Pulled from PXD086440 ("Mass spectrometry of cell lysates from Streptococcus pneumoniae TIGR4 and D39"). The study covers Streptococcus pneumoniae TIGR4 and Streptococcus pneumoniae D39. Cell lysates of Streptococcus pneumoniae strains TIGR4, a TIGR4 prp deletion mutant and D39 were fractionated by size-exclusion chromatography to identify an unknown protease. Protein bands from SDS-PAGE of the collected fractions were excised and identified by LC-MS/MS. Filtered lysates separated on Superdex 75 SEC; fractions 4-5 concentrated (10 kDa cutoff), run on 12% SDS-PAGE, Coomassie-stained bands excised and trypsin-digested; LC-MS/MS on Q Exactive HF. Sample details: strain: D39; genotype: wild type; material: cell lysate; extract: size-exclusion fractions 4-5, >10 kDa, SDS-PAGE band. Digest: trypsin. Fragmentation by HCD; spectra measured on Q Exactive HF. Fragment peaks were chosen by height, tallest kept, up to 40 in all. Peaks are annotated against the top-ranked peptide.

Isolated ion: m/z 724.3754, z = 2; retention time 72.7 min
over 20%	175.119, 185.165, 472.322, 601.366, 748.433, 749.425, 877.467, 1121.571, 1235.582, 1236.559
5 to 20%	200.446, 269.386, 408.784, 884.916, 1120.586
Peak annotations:
175.12 y1+
472.32 y4+
601.37 y5+
748.43 y6+
877.47 y7+
1120.59 y9+
1235.58 y10+
185.17 a2+
Rank 1: IVDNEEFEALIR - 99%
Modifications: none
Chemical formula: C64H102N16O22
Calculated monoisotopic mass: 1446.7355 Da
Mass error: +0.5 ppm
Bonds covered: 7 of 11
Observed mass: 1446.736 Da
Order not fixed by the main ion series: I1-V2, N4-E5, A9-I11